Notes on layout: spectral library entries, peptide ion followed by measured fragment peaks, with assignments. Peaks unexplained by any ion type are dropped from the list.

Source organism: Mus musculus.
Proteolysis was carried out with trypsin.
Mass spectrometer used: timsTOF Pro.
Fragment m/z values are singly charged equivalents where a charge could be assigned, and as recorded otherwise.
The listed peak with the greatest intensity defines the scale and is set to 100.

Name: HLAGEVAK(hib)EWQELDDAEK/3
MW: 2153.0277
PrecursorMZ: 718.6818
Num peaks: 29
276.158 5 y2
316.129 7 int EW
347.193 6 y3
444.184 5 int EWQ
446.740 9 b8²⁺
462.218 21 y4
465.713 7 y8-NH3²⁺
474.222 8 y8²⁺
577.243 18 y5
607.324 12 b6
678.346 23 b7
690.328 40 y6
738.835 11 y11²⁺
789.407 15 b13²⁺
819.373 49 y7
838.397 6 b14-NH3²⁺
892.494 14 b8
929.413 10 y8-H2O
939.941 8 b16²⁺
947.423 11 y8
1003.513 5 b9-H2O
1004.475 13 b17²⁺
1021.528 100 b9
1133.507 69 y9
1207.618 4 b10
1262.552 15 y10
1335.665 40 b11
1464.708 48 b12
1903.894 30 y16
Match probability: 90%

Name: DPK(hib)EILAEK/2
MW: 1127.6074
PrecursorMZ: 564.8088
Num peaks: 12
347.192 2 y3
427.217 3 b3
460.279 2 y4
556.263 4 b4
669.345 3 b5
702.402 10 y6
782.426 1 b6
853.454 1 b7
916.534 7 y7
995.577 1 y8-H2O
1013.584 8 y8
1128.611 100 prec
Match probability: 90%